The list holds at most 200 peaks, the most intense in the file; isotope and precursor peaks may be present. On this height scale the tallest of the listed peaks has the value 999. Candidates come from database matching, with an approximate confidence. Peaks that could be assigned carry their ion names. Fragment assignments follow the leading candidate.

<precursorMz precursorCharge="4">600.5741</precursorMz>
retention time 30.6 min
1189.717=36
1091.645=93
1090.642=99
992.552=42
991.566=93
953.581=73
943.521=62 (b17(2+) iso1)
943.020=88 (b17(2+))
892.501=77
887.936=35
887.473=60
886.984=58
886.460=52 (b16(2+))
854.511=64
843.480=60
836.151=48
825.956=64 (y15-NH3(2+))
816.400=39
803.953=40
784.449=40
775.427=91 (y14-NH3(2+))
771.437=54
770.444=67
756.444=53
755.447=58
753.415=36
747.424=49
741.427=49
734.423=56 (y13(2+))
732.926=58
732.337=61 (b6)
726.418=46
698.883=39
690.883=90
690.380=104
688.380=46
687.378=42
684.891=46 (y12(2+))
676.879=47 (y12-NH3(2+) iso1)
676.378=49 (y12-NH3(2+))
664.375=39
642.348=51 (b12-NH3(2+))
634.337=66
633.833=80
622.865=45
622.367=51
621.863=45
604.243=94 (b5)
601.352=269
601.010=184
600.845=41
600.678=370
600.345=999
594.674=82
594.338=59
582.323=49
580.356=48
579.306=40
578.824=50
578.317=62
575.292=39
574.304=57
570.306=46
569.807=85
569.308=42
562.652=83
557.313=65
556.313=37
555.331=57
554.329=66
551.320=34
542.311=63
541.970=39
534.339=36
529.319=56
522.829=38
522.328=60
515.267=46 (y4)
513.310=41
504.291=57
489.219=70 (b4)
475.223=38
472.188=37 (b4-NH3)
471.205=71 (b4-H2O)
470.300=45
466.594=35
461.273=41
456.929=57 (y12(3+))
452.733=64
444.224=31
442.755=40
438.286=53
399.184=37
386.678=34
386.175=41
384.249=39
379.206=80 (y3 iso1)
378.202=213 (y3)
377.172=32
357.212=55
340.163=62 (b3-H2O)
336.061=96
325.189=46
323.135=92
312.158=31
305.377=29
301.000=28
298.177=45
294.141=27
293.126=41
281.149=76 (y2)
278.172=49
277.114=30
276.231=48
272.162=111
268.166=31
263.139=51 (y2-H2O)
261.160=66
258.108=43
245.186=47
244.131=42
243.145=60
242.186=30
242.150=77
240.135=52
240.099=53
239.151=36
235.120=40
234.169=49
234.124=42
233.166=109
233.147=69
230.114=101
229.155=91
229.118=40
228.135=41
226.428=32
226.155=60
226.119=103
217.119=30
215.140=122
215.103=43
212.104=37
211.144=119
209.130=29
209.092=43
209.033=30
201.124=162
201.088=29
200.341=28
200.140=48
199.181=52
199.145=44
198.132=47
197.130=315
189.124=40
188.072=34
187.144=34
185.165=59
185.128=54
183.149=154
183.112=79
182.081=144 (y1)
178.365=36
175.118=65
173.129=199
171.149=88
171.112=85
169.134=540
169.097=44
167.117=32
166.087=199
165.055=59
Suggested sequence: [+27.9949]-SNKMDKTVVVAVERSVIHPVY
Match confidence: good
Modifications: formylation on the N-terminus
Backbone bonds with an ion: 10 of 20
Organism: Nitrospira moscoviensis
Precursor neutral mass: 2398.267 Da
Order not fixed by the main ion series: S1-M4, T7-V8, V10-V16

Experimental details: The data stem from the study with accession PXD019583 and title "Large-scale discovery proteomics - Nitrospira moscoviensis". Organism of origin: Nitrospira moscoviensis. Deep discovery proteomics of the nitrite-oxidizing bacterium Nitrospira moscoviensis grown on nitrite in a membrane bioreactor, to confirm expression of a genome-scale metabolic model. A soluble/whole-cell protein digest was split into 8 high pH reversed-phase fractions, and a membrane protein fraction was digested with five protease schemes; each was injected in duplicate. Proteolysis: chymotrypsin. Spectrometer: Q Exactive.